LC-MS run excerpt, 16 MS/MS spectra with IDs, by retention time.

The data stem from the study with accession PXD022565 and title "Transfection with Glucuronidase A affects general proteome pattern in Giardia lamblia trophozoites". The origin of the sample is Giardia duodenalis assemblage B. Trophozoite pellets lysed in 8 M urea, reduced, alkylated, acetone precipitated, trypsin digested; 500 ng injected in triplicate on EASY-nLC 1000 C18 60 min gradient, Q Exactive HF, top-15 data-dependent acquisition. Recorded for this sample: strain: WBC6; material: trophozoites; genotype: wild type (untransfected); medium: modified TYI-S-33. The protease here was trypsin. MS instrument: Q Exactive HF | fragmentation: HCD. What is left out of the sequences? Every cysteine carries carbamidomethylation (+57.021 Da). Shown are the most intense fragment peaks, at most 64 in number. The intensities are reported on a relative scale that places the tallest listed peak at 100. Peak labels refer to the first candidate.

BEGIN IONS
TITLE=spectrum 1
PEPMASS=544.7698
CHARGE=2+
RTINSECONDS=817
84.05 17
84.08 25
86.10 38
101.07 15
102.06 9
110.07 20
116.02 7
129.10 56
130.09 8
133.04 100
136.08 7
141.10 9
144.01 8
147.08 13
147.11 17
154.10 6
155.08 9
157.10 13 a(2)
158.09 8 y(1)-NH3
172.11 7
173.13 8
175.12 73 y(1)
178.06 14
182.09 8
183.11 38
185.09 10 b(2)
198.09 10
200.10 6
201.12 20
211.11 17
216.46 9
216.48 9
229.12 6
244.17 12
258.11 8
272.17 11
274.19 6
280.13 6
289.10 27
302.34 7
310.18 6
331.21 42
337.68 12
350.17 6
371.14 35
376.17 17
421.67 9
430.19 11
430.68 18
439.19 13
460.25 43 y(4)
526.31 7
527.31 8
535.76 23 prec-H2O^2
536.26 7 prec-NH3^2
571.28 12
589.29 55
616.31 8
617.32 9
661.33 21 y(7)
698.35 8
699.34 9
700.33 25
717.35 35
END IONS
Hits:
#1 SPSGVGGSTPSR | 90%
Observed mass: 1087.525 Da | Stretches of unproven order: S1-P2, S3-V5, G6-S8, T9-S11

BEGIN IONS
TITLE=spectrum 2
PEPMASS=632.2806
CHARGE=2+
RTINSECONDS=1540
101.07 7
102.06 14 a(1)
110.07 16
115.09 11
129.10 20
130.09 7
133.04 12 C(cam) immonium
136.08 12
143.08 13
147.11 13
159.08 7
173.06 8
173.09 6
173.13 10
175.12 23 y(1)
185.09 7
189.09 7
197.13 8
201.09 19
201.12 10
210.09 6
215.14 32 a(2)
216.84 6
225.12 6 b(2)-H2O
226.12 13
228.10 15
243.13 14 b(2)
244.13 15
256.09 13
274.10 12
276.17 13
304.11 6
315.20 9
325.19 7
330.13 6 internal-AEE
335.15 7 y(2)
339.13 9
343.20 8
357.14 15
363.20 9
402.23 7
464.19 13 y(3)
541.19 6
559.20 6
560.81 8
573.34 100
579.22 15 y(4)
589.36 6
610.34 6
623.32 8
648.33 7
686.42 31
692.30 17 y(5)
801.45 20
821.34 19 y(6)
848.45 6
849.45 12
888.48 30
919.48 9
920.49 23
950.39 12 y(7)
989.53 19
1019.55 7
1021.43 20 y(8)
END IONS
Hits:
#1 ELAEELDECR | 99%
Observed mass: 1262.547 Da | Stretches of unproven order: E1-L2
Likely interfering peptide: DGTTSDIPISTR, 2+, precursor 631.81. Ions: b(2) 173.06, b(3) 274.10, y(2) 276.17, y(3) 363.20, y(5) 573.34, y(6) 686.42, y(7) 801.45, y(8) 888.48, y(9) 989.53

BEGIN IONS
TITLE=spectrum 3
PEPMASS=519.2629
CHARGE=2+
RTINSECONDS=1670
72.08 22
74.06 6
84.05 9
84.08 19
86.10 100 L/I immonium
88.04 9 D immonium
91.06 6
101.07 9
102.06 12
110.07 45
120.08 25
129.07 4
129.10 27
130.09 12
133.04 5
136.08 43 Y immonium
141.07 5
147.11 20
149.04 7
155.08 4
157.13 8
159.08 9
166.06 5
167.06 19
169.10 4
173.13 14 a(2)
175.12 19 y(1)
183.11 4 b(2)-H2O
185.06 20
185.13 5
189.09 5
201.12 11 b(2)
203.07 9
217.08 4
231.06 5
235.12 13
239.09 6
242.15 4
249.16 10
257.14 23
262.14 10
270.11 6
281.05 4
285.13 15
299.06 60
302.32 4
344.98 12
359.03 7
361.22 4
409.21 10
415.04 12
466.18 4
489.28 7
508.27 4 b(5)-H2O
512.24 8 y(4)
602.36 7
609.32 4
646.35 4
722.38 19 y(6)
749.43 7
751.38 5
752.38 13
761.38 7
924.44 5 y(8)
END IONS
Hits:
#1 ISDPLSYSR | 90%
Observed mass: 1036.511 Da | Stretches of unproven order: P4-L5, S6-S8

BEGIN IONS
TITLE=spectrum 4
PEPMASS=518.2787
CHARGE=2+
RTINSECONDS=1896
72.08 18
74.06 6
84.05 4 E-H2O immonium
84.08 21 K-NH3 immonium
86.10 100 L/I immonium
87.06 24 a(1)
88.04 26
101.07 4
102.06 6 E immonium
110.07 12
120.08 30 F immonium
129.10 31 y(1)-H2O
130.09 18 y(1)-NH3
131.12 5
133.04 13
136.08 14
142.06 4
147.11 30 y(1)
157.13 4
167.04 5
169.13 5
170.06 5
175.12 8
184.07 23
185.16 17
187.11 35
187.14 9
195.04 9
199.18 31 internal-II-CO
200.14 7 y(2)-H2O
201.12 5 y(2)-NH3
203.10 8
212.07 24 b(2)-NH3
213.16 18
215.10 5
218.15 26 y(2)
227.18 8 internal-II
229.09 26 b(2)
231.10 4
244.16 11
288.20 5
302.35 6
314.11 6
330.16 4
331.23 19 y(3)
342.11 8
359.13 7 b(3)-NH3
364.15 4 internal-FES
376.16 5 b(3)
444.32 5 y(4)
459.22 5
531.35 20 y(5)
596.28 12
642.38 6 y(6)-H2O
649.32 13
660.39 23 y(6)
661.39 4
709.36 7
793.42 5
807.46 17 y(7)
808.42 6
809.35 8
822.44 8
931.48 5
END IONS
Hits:
#1 NNFESIIAK | 99%
Observed mass: 1034.543 Da | Stretches of unproven order: none

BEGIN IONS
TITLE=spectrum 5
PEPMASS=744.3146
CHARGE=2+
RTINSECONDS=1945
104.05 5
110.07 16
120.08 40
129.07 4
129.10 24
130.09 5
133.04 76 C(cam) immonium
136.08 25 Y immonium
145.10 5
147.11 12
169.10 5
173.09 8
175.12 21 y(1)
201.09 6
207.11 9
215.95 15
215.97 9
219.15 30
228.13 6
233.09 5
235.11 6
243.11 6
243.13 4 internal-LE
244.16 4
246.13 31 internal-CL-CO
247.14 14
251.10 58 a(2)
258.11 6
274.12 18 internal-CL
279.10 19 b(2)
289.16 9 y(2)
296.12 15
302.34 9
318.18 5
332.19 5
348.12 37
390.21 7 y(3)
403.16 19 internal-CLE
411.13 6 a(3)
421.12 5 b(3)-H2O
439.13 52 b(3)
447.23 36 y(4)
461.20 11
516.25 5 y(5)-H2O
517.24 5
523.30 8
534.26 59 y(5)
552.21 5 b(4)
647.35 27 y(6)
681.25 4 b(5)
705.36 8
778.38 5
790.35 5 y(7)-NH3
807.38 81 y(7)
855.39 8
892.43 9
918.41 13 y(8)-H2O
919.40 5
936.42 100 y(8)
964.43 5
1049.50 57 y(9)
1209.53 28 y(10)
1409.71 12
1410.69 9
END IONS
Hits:
#1 DYCLECLSGTNR | 99%
Observed mass: 1486.615 Da | Stretches of unproven order: D1-Y2

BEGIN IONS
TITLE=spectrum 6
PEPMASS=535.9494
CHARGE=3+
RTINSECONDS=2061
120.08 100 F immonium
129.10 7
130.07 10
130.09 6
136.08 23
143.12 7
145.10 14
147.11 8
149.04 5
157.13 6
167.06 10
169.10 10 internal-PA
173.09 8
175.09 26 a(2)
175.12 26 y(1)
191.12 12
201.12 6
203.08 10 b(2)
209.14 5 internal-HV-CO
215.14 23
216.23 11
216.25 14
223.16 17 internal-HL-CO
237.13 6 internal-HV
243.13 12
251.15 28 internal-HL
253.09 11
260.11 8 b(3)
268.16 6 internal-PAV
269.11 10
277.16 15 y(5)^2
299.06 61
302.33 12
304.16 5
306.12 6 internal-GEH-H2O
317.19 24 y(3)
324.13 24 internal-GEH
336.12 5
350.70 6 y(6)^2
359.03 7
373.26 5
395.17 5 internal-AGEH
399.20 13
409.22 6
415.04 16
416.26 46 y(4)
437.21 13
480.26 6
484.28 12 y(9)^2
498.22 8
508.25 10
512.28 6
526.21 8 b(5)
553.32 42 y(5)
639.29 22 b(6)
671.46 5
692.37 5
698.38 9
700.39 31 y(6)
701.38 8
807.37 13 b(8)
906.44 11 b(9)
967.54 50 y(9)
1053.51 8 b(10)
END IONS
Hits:
#1 MAGEHLPAVFHVAAR | 99%
Observed mass: 1604.826 Da | Stretches of unproven order: M1-A2, E4-H5, P7-A8

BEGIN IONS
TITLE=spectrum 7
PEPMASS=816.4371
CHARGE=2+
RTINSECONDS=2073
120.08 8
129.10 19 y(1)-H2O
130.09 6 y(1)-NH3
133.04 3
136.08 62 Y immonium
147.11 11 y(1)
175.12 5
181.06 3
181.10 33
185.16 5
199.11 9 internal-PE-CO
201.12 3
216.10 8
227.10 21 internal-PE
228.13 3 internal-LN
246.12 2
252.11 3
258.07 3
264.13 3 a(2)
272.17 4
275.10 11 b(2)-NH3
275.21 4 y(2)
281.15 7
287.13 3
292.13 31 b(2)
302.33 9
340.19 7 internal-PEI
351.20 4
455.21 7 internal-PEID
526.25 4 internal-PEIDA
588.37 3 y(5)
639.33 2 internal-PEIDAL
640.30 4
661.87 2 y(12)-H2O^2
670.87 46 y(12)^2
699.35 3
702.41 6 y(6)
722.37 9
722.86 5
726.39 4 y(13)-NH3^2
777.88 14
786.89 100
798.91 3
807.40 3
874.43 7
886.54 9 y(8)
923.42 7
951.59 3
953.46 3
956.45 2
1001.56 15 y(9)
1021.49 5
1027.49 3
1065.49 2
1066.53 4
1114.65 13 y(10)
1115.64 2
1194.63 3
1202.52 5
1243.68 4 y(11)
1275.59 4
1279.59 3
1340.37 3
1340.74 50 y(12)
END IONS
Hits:
#1 YQPEIDALNAEIKK | 99%
Observed mass: 1630.860 Da | Stretches of unproven order: Y1-Q2, A7-L8, A10-I12

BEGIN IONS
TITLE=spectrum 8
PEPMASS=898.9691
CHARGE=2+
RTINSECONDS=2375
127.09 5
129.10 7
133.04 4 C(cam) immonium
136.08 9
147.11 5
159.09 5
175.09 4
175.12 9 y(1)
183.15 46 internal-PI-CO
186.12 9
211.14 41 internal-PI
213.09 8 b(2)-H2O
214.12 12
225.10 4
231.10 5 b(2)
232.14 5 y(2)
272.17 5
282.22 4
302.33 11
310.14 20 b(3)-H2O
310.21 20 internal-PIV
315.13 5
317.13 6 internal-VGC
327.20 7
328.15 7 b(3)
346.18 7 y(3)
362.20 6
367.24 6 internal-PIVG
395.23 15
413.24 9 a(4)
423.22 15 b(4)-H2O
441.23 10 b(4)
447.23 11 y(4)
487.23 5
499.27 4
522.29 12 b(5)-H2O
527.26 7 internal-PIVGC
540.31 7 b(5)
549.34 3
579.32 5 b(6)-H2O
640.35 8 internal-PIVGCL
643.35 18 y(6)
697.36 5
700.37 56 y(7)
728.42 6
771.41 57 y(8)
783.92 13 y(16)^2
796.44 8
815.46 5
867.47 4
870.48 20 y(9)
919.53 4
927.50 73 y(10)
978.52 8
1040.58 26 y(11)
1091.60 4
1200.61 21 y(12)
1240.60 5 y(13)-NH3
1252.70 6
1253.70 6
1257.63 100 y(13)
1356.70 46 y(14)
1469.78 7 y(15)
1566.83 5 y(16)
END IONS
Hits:
#1 ETPIVGCLGVAGPVTNGR | 99%
Observed mass: 1795.924 Da | Stretches of unproven order: E1-T2, P13-V14

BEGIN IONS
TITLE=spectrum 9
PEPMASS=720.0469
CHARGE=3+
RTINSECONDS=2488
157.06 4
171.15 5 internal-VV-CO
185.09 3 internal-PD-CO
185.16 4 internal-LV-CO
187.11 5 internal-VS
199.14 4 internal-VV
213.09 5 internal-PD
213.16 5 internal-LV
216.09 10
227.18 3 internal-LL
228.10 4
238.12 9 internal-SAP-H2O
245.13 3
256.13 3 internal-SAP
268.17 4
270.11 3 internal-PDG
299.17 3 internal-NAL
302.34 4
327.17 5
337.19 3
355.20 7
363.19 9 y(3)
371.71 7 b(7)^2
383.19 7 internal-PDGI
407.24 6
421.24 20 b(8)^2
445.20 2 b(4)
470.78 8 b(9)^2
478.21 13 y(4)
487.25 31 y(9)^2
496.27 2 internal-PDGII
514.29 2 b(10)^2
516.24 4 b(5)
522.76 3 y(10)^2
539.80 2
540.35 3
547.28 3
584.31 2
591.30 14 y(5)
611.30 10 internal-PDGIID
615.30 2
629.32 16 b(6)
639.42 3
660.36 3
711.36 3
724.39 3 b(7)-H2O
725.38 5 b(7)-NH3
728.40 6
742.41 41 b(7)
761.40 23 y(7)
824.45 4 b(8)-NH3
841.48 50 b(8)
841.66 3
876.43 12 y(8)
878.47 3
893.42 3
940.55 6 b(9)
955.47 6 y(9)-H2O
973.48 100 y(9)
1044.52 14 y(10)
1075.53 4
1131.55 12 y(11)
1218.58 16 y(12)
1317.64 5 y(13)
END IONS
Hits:
#1 SDKNALLVVSSAPDGIIDSEK | 99%
Observed mass: 2157.119 Da | Stretches of unproven order: S1-N4, G15-I16, S19-K21

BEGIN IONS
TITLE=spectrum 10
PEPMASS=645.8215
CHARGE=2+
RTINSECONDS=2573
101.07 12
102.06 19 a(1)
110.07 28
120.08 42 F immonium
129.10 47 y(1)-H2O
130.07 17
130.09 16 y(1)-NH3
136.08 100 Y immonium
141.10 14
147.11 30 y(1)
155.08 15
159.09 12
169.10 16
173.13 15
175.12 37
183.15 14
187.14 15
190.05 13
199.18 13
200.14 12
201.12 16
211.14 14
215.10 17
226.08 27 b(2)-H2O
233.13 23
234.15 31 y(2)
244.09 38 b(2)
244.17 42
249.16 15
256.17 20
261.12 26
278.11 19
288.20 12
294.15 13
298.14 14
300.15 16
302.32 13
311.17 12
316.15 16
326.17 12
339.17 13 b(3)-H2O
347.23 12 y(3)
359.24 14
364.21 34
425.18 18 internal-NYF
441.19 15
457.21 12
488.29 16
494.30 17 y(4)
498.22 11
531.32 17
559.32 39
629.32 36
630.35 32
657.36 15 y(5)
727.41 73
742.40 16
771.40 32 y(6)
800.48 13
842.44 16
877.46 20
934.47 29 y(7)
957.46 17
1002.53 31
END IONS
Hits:
#1 ENLYNYFISK | 99%
Observed mass: 1289.628 Da | Stretches of unproven order: E1-N2

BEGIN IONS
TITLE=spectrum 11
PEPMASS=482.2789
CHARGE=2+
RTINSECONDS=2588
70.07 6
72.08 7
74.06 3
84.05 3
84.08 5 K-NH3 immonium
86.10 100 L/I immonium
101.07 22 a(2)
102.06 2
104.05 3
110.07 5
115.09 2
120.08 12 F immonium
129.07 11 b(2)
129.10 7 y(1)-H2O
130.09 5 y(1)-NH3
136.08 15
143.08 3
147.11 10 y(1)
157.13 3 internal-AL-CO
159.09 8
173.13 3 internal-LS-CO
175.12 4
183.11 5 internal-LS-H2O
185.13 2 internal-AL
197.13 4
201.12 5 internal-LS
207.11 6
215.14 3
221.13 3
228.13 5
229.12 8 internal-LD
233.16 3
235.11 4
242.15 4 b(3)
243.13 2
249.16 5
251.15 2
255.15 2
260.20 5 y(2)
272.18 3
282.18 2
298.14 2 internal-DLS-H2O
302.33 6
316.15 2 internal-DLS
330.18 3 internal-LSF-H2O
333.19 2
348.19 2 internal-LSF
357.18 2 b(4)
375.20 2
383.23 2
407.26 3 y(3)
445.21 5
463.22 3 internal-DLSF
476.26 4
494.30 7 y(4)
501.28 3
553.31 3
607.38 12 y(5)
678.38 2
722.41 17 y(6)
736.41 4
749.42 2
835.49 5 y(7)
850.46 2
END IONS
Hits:
#1 GALDLSFIK | 99%
Observed mass: 962.543 Da | Stretches of unproven order: G1-A2

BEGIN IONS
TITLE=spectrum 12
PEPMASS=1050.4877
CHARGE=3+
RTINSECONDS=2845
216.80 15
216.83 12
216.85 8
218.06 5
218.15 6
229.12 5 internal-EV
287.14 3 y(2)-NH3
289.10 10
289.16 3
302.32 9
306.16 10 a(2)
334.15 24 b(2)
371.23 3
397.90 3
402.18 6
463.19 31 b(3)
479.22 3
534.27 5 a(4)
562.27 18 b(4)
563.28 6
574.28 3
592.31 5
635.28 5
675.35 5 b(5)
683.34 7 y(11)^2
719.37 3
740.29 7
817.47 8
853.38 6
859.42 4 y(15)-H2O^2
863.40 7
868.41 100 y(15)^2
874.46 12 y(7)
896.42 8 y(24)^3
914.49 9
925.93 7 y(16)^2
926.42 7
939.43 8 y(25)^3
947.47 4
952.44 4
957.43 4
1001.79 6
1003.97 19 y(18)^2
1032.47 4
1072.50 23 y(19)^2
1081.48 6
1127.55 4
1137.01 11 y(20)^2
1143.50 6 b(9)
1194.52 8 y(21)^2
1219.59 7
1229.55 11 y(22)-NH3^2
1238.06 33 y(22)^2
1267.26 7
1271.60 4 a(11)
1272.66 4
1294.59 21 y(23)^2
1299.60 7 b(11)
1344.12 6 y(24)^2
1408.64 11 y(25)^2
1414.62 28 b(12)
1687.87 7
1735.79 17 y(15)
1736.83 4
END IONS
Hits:
#1 FWEVISDEHGVDPSGEYRGDSELQIER | 90%
Observed mass: 3148.441 Da | Stretches of unproven order: F1-W2, G10-V11, P13-E16, Y17-D20, S21-R27

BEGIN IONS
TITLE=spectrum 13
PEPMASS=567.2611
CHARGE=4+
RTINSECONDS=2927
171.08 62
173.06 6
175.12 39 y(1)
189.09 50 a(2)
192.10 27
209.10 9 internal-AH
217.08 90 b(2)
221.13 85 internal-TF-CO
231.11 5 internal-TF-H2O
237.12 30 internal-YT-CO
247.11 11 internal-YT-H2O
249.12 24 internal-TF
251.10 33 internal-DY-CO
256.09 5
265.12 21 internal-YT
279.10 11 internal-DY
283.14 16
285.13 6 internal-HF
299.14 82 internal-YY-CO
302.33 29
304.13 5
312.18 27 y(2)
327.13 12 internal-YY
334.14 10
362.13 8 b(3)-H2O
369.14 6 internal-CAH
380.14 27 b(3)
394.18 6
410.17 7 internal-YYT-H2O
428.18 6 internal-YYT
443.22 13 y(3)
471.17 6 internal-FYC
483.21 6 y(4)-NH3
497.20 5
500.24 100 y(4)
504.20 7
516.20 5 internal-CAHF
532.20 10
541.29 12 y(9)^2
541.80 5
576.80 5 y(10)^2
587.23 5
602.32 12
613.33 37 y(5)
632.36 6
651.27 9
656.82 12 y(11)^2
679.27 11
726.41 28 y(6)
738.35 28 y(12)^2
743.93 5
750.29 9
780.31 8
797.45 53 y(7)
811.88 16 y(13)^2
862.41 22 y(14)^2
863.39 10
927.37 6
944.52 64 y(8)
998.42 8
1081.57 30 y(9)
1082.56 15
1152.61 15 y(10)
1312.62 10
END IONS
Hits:
#1 TDYYTFYCAHFALLGMHR | 99%
Observed mass: 2265.015 Da | Stretches of unproven order: T1-D2

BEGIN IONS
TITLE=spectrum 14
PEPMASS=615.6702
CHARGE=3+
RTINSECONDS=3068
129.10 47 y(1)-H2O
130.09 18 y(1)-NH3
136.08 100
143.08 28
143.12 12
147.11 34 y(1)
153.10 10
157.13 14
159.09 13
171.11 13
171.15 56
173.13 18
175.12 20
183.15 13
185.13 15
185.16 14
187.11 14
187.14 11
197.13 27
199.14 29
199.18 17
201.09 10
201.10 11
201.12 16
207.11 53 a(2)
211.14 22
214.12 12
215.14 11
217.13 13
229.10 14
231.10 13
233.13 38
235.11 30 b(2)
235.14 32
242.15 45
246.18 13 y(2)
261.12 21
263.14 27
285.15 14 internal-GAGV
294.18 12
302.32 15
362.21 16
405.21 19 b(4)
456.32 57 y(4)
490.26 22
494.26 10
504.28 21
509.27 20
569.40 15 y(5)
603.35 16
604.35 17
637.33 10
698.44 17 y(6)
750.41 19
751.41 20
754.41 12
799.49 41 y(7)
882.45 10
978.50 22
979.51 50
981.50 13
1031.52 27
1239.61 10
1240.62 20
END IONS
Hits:
#1 SFIGAGVEADVTEIPLVK | 90%
Observed mass: 1843.989 Da | Stretches of unproven order: S1-F2, I3-G4, A5-V11, P15-L16
Likely interfering peptide: AAVVYVPYPMLQSFQK, 3+, precursor 614.33. Ions: b(2) 143.08, b(3) 242.15, b(5) 504.28, y(4) 509.27, b(6) 603.35, y(5) 637.33, y(6) 750.41, y(8) 978.50

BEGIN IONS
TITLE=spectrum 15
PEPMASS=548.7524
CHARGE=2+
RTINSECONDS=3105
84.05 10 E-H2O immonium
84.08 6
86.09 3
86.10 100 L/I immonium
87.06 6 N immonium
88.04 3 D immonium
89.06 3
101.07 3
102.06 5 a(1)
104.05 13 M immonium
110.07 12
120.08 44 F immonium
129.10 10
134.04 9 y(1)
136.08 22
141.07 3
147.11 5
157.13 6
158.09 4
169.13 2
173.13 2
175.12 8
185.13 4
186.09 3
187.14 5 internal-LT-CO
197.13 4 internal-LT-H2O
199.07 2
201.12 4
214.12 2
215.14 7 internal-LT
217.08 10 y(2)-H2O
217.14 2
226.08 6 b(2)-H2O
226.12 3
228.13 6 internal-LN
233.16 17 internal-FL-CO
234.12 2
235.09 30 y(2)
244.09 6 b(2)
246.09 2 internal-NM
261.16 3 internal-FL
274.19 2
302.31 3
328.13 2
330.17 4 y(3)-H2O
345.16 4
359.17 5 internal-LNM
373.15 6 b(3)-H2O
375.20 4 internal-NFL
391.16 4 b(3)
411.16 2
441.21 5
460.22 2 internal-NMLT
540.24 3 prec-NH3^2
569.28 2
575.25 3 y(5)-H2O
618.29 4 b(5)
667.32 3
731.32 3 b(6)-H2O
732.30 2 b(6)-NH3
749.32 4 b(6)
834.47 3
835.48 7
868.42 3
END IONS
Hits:
#1 ENFLNMLTD | 99%
Observed mass: 1095.490 Da | Stretches of unproven order: E1-N2, L4-N5

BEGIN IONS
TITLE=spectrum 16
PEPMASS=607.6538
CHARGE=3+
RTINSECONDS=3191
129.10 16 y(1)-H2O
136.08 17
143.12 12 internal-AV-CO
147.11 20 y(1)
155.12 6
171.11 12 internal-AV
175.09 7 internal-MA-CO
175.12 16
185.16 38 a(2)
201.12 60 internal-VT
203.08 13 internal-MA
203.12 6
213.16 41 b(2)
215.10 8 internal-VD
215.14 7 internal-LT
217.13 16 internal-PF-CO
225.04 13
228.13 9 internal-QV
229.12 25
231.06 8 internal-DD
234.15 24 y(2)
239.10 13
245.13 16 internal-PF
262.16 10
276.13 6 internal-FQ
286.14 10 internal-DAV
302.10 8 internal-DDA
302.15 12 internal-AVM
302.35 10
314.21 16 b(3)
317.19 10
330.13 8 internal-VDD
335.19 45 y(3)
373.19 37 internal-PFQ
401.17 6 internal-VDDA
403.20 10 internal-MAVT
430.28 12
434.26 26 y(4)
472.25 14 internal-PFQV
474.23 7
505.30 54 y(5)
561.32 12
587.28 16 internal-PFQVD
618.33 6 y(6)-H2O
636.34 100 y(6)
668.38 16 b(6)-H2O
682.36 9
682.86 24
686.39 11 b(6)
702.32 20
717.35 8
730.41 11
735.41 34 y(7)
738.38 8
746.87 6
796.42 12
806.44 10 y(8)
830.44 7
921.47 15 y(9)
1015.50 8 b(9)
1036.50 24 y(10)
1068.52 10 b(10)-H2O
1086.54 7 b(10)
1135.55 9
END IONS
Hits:
#1 VLTPFQVDDAVMAVTSK | 99%
Observed mass: 1819.940 Da | Stretches of unproven order: V1-L2, P4-Q6